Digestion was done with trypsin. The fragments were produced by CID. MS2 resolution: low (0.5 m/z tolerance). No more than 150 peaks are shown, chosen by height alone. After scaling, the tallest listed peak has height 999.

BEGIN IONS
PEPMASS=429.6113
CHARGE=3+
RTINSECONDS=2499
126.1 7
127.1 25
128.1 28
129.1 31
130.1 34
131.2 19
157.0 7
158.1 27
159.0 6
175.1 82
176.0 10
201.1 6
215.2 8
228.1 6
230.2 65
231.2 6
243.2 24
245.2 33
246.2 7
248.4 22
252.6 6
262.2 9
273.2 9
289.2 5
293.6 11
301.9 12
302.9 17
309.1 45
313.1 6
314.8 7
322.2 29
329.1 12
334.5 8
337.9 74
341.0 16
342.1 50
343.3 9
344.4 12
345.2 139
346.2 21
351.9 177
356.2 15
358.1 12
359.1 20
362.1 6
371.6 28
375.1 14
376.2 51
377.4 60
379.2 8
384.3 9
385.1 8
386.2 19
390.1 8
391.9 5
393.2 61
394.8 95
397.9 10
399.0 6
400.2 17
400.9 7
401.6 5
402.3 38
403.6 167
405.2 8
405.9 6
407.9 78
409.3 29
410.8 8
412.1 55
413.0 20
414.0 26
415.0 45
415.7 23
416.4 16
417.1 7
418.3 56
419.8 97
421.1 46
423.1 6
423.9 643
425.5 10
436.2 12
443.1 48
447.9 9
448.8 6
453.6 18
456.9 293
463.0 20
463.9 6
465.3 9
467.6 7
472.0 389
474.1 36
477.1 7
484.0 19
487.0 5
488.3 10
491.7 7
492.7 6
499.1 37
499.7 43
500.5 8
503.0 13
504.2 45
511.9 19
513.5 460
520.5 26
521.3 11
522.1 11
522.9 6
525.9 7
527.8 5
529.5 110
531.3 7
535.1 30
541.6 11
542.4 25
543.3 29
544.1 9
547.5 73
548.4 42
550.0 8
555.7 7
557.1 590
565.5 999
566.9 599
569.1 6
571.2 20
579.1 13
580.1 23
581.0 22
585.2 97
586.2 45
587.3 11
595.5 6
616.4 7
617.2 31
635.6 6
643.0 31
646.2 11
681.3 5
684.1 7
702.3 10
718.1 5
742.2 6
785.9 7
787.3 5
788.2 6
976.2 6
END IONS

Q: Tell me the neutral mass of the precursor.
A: 1285.812 Da, i.e. (m/z − 1.00728) × 3.

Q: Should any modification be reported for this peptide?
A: Yes. To report: a TMT 6/10/11-plex tag on the N-terminus and a TMT 6/10/11-plex tag on K2.

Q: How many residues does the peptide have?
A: It contains 7 residues.

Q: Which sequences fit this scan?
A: (tmt)-DK(tmt)PLISR, probability 0.95

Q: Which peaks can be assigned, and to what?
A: y1-NH3 at 158.1; y1 at 175.1; b1 at 345.2; b2++ at 351.9; parent-H2O+++ at 423.9; b4++ at 456.9; y6++ at 472.0; b5++ at 513.5; b6++ at 557.1; y5 at 585.2; y5 isotope at 586.2

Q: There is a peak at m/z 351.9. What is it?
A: The peak at m/z 351.9 comes from b2++, that is, the first 2 residues (DK), charge 2+.

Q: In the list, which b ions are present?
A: b1, b2, b4, b5 and b6.

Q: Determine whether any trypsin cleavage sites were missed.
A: Missed sites: 0.

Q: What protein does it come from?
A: Metalloreductase STEAP3 (Steap3, Q8CI59), residues 6 to 12 (not unique: other genes encoding it, 1).